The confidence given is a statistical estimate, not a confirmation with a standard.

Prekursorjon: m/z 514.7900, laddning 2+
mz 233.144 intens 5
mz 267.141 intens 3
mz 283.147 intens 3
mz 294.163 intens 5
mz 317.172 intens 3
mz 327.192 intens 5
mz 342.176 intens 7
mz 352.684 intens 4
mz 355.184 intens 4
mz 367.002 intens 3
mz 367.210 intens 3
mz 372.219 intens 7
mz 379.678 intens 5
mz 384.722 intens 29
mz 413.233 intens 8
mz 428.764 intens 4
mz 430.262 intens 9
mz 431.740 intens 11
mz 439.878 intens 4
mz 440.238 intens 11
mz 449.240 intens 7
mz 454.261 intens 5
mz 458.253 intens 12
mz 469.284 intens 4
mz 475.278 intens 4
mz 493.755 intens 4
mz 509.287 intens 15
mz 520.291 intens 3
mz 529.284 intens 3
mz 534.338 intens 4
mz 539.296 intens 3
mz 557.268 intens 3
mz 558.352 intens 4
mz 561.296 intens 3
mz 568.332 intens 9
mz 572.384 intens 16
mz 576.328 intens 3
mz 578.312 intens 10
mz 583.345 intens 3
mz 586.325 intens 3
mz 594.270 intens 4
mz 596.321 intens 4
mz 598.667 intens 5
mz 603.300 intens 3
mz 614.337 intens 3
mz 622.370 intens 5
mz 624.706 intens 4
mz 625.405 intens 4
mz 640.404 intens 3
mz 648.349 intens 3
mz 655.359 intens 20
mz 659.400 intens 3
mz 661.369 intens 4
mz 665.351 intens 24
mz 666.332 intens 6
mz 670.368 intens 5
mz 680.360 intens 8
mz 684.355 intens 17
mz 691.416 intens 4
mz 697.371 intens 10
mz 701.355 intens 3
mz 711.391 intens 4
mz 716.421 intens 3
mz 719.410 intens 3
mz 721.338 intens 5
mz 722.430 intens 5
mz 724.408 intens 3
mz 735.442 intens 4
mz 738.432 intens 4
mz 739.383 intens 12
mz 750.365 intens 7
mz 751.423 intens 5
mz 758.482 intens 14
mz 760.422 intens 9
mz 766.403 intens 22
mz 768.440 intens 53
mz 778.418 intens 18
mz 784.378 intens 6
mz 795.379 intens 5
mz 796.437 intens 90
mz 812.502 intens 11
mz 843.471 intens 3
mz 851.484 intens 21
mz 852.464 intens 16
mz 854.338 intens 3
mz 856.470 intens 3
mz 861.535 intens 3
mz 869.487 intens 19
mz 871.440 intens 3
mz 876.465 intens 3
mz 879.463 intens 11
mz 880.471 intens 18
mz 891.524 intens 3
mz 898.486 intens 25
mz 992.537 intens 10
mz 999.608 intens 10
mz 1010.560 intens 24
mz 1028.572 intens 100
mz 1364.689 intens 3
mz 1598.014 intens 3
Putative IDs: {"HRSKSSLTL": 0.99}
Modifications: none; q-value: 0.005; Species: Homo sapiens; Order taken from the database: S3-K4
Peak assignments: 233.14 y2; 520.29 y5; 735.44 y7; 891.52 y8; 294.16 b2; 509.29 b4; 596.32 b5; 342.18 b6++; 796.44 b7; 449.24 b8++; 578.31 b5-H2O; 665.35 b6-H2O; 666.33 b6-NH3; 778.42 b7-H2O; 879.46 b8-H2O; 880.47 b8-NH3; 440.24 b8-H2O++; 568.33 a5; 768.44 a7; 1028.57 precursor
Another precursor seems to contribute: AVTSVAKVVR (2+, m/z 515.32): 458.25 b5; 529.28 b6; 572.38 y5; 758.48 y7

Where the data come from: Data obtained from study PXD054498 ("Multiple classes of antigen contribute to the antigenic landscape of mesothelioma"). Taxonomy: Homo sapiens. The peptides were not produced by a protease digestion step. Instrument used: Bruker Daltonics timsTOF series.